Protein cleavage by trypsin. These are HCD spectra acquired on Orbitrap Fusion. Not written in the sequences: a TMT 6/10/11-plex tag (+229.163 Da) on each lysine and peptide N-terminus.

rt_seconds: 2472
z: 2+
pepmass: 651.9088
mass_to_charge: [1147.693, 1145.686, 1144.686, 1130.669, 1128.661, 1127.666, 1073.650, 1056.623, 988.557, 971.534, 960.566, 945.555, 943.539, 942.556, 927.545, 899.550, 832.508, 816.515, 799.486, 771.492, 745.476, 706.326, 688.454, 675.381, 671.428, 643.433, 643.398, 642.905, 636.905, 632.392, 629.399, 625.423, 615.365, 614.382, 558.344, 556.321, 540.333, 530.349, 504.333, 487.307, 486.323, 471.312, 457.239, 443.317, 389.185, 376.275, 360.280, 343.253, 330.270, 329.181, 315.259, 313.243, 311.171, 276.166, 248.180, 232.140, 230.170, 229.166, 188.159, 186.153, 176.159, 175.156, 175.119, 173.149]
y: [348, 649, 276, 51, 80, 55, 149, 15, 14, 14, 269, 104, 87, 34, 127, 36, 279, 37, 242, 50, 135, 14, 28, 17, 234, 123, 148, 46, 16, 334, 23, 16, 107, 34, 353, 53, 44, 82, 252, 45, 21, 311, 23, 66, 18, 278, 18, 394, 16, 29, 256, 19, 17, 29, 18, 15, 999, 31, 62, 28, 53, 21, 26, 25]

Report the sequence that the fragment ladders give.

Precursor m/z 651.9088, charge 2+, neutral mass 1301.803 Da.

y series read C-terminus first; origin at water plus a proton (19.018):
y1 376.275: +357.257 = K(+229.16)
y2 504.333: +128.058 = Q
y3 632.392: +128.059 = Q
y4 745.476: +113.084 = L/I
y5 832.508: +87.032 = S
y6 960.566: +128.058 = Q
Between the last y ion and the whole peptide (MH+): 342.24 = L/I with the terminal +229.16

b ions: N-terminus first, starting mass one proton (1.007):
b1 343.253: +342.246 = L/I with the terminal +229.16
b2 471.312: +128.059 = Q
b3 558.344: +87.032 = S
b4 671.428: +113.084 = L/I
b5 799.486: +128.058 = Q
b6 927.545: +128.059 = Q
From the end of the b ladder to the whole peptide (MH+, less water): 357.25 = K(+229.16)

We match the spectrum to LQSIQQK, calculated mass 1301.807 Da. These steps cannot tell L from I.

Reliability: very high, 99%
Peak assignments:
  376.275 y1
  504.333 y2
  632.392 y3
  745.476 y4
  832.508 y5
  960.566 y6
  343.253 b1
  471.312 b2
  558.344 b3
  671.428 b4
  799.486 b5
  927.545 b6
  486.323 y2-H2O
  487.307 y2-NH3
  614.382 y3-H2O
  615.365 y3-NH3
  942.556 y6-H2O
  943.539 y6-NH3
  540.333 b3-H2O
  315.259 a1
  443.317 a2
  530.349 a3
  643.433 a4
  771.492 a5
  899.550 a6
  642.905 p-H2O^2
  643.398 p-NH3^2
  311.171 internal QSI-H2O
  329.181 internal QSI
  457.239 internal QSIQ
  230.170 cleaved tag